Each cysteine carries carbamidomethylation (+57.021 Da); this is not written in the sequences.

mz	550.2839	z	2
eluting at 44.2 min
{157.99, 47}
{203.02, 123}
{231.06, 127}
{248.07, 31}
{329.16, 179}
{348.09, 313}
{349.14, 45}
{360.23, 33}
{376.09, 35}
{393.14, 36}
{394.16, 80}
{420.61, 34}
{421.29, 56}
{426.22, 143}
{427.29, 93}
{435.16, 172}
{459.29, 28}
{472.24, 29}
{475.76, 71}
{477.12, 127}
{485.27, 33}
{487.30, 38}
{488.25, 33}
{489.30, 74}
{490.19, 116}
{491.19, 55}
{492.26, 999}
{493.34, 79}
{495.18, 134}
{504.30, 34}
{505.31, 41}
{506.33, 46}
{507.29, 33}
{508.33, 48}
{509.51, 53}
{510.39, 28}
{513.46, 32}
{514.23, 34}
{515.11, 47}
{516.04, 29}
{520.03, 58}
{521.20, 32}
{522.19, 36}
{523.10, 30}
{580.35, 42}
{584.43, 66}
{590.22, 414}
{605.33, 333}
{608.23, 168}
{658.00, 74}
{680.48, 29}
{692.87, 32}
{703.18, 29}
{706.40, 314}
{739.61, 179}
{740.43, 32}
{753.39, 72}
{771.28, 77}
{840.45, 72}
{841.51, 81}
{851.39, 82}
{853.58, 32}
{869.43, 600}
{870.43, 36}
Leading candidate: MVYTIYPGR
P(correct): 0.99
Chemical formula: C51H78N12O13S
Theoretical neutral mass: 1098.5532 Da
Precursor mass error: +0.0 ppm
Intensity explained: 65%
Backbone bonds with an ion: 5 of 8
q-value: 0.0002
Protein's organism: Saccharomyces cerevisiae
Neutral mass: 1098.553 Da
Order not shown by the fragments: M1-V2, P7-R9
Ion assignments: {"a2": 203.02, "b2": 231.06, "y3": 329.16, "b3-H2O": 376.09, "b3": 394.16, "y7-H2O^2": 426.22, "y7^2": 435.16, "b4-H2O": 477.12, "y4": 492.26, "y4 isotope": 493.34, "b4": 495.18, "b5-H2O": 590.22, "y5": 605.33, "b5": 608.23, "y6": 706.40, "b6-H2O": 753.39, "b6": 771.28, "a7": 840.45, "y7-H2O": 851.39, "y7": 869.43, "y7 isotope": 870.43}

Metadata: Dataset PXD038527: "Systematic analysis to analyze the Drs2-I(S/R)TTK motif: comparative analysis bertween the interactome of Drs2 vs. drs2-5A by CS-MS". Organism of origin: Saccharomyces cerevisiae. Digestion of the proteins employed trypsin. Note that the data were acquired on LTQ Orbitrap Velos with CID fragmentation. The fragment scans are low resolution (about ±0.5 m/z).